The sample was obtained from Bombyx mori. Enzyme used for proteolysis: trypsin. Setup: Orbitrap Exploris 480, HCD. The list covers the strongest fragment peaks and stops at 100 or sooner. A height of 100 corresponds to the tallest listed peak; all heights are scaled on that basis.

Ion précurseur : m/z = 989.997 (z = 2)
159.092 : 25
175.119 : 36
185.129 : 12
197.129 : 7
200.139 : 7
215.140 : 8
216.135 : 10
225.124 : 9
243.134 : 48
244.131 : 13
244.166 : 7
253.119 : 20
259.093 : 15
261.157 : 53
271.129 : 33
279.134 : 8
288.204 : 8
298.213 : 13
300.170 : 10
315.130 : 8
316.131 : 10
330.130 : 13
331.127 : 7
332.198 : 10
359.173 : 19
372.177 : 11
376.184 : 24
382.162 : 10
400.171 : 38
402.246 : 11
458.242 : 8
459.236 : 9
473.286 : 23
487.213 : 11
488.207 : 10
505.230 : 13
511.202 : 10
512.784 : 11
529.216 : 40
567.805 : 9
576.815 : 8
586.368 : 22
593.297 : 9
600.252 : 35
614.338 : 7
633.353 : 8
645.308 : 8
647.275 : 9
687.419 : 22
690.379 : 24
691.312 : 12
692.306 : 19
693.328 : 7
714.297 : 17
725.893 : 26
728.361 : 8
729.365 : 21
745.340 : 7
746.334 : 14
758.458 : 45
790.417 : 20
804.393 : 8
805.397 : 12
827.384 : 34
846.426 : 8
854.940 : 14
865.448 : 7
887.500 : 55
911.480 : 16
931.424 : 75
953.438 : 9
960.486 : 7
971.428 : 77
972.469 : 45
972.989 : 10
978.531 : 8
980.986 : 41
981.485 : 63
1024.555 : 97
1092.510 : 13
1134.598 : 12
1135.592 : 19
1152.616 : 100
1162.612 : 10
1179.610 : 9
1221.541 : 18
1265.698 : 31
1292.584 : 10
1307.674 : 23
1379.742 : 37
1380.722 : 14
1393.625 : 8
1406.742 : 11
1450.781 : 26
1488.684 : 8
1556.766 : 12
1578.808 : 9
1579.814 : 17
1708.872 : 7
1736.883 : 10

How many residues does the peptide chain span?
17 residues long.

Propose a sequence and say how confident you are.
1. [Acetyl]-DLEEANIQHEATLANLR, 85%

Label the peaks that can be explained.
175.119 -> y1, 185.129 -> internal LA, 197.129 -> internal TL-18, 215.140 -> internal TL, 243.134 -> a2, 253.119 -> b2-18, 259.093 -> internal EE, 271.129 -> b2, 288.204 -> y2, 315.130 -> internal EAN, 330.130 -> internal EEA, 372.177 -> a3, 382.162 -> b3-18, 400.171 -> b3, 402.246 -> y3, 473.286 -> y4, 511.202 -> b4-18, 512.784 -> y9^2, 529.216 -> b4, 567.805 -> y10-18^2, 576.815 -> y10^2, 586.368 -> y5, 600.252 -> b5, 633.353 -> y11^2, 687.419 -> y6, 690.379 -> y12^2, 714.297 -> b6, 725.893 -> y13^2, 745.340 -> b13-17^2, 758.458 -> y7, 790.417 -> y14^2, 827.384 -> b7, 846.426 -> y15-17^2, 854.940 -> y15^2, 887.500 -> y8, 911.480 -> y16^2, 980.986 -> parent-18^2, 981.485 -> parent-17^2, 1024.555 -> y9, 1092.510 -> b9, 1134.598 -> y10-18, 1135.592 -> y10-17, 1152.616 -> y10, 1221.541 -> b10, 1265.698 -> y11, 1292.584 -> b11, 1379.742 -> y12, 1393.625 -> b12, 1450.781 -> y13, 1488.684 -> b13-18, 1579.814 -> y14, 1708.872 -> y15

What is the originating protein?
Myosin heavy chain, muscle (A0A8R2LWZ0), residues 1182 to 1198; it is shared, with other genes numbering 27.

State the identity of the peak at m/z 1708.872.
Identity of m/z 1708.872: y15 - the last 15 residues (EEANIQHEATLANLR), charge 1+.

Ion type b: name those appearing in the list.
b2, b3, b4, b5, b6, b7, b9, b10, b11 and b12.

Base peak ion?
The identity of the m/z 1152.616 peak is y10: the last 10 residues (QHEATLANLR), charge 1+.